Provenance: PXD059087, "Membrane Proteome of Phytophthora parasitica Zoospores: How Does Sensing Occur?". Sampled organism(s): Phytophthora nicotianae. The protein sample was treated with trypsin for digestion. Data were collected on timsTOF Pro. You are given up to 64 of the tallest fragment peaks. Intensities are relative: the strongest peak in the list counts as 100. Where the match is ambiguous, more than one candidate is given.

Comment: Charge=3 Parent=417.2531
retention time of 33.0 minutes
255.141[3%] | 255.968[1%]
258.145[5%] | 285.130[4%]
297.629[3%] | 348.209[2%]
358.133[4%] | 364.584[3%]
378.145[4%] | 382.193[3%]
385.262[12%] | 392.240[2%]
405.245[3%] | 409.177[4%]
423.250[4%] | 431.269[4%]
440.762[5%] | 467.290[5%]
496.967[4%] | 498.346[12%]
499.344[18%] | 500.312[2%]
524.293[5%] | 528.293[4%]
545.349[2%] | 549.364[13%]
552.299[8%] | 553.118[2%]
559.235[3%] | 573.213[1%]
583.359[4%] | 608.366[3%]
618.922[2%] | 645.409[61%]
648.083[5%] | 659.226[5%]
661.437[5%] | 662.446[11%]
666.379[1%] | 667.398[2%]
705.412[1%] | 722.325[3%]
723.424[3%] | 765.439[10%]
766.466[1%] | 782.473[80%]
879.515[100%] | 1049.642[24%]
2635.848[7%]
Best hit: SLGLPHFLLPR
Probability: 0.99
Other possibilities: -
Modifications: none
Theoretical neutral mass: 1248.7343 Da
Mass error: +2.6 ppm
Bonds covered: 7 of 10
Residues whose order the peaks leave open: S1-L2, L9-R11
Peak identities:
255.141,y2-NH3
258.145,b3
382.193,int PHF
385.262,y3
498.346,y4
645.409,y5
705.412,int PHFLLP
765.439,y6-NH3
782.473,y6
879.515,y7
1049.642,y9